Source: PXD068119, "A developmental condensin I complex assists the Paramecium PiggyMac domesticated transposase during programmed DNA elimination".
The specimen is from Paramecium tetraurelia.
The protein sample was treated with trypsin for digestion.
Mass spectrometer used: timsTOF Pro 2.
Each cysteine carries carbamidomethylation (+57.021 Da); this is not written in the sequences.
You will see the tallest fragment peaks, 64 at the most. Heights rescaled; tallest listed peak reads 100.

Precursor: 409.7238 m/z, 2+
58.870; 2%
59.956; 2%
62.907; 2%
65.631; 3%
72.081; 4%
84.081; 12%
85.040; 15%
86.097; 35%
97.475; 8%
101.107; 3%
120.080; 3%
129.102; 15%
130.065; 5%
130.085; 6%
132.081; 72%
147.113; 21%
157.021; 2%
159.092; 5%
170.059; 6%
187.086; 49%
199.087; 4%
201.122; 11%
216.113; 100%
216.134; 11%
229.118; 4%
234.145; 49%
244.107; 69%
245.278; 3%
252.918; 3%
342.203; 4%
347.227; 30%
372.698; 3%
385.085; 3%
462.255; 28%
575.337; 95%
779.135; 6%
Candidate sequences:
* GWLDLSK (65%)
* GWLDISK (30%)
Interpreted peaks (best match): K-NH3 immonium at 84.081, L/I immonium at 86.097, K immonium at 101.107, y1-H2O at 129.102, y1-NH3 at 130.085, y1 at 147.113, W immonium at 159.092, int LS at 201.122, a2 at 216.113, y2-H2O at 216.134, int LD at 229.118, y2 at 234.145, b2 at 244.107, int LDL at 342.203, y3 at 347.227, y6-NH3^2 at 372.698, y4 at 462.255, y5 at 575.337